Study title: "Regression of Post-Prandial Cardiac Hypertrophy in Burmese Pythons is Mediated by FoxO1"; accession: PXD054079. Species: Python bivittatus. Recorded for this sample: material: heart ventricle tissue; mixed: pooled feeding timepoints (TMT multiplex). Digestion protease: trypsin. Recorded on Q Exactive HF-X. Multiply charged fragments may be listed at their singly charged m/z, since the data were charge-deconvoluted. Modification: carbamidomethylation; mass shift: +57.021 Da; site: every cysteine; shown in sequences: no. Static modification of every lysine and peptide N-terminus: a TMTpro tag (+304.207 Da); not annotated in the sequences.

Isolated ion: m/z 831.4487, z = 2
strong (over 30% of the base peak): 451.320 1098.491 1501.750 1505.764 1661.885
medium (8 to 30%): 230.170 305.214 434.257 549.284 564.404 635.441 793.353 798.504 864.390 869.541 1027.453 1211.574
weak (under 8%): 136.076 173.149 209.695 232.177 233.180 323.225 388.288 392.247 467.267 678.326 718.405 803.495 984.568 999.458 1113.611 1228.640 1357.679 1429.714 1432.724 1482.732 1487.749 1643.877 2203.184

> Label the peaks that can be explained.
1661.89 is precursor, 451.32 is y1, 1098.49 is b7, 793.35 is b4, 1027.45 is b6, 864.39 is b5, 1211.57 is b8, 635.44 is y3, 869.54 is y5, 564.40 is y2, 549.28 is b2, 305.21 is intact tag, 798.50 is y4, 434.26 is b1, 1113.61 is y7, 999.46 is a6, 136.08 is imm. Y, 678.33 is b3, 984.57 is y6, 1228.64 is y8

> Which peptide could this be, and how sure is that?
EDQ[+0.9840]DAYAIK, near certain

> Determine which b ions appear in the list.
b1, b2, b3, b4, b5, b6, b7 and b8.

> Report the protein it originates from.
acetyl-CoA C-acetyltransferase (ACAT1, A0A9F2R6Q9), residues 197 to 205.

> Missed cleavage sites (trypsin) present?
None were missed.